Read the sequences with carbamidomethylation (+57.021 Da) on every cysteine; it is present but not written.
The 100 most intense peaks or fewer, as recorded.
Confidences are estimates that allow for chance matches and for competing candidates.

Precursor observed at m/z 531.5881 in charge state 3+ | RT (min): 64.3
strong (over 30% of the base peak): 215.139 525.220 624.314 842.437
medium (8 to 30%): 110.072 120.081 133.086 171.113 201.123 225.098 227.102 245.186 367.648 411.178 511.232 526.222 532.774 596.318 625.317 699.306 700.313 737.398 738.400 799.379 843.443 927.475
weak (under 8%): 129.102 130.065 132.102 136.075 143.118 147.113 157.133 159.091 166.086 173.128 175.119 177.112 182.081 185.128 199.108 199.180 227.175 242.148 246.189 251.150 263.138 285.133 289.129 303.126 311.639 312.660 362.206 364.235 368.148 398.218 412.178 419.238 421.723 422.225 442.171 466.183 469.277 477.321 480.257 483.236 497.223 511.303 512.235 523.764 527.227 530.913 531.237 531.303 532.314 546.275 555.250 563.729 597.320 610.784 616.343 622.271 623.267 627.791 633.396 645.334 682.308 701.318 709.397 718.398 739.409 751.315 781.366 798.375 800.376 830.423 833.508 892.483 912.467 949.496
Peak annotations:
| m/z | ion |
|---|---|
| 469.277 | y4 |
| 616.343 | y5 |
| 842.437 | y7 |
| 421.723 | y7 2+ |
| 225.098 | b2 |
| 411.178 | b3 |
| 525.220 | b4 |
| 622.271 | b5 |
| 311.639 | b5 2+ |
| 751.315 | b6 |
| 201.123 | y2-H2O |
| 303.126 | b5-NH3 2+ |
| 367.648 | b6-NH3 2+ |
| 497.223 | a4 |
| 364.235 | int HLI |
| 398.218 | int FHL |
| 511.232 | int PEFH |
| 511.303 | int FHLI |
| 527.227 | int WNPE |
| 624.314 | int PEFHL |
| 737.398 | int PEFHLI |
| 110.072 | imm(H) |
| 120.081 | imm(F) |
| 159.091 | imm(W) |
| 368.148 | b6-NH3 2+ 13C |
| 412.178 | b3 13C |
| 422.225 | y7 2+ 13C |
| 512.235 | int PEFH 13C |
| 526.222 | b4 13C |
| 625.317 | int PEFHL 13C |
| 738.400 | int PEFHLI 13C |
| 739.409 | int PEFHLI 13C2 |
| 843.443 | y7 13C |
Leading candidate: SHWNPEPEFHLIS [99%]
Modifications: none; Monoisotopic mass: 1591.7419 Da; Error: +0.3 ppm; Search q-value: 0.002; From protein: Stromelysin-2 (MMP10, P09238); Residues: 317-329; Organism: Homo sapiens; Measured neutral mass: 1591.742 Da; Stretches of unproven order: S1-H2, P7-E8, H10-S13

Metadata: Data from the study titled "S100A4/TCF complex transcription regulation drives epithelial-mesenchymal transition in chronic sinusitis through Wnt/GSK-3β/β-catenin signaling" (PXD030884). The biological material was derived from Homo sapiens. Recorded for this sample: material: nasal mucosa tissue; clinical group: chronic rhinosinusitis. Digestion was done with trypsin. The fragmentation method was HCD, and the measurements were made on Q Exactive HF.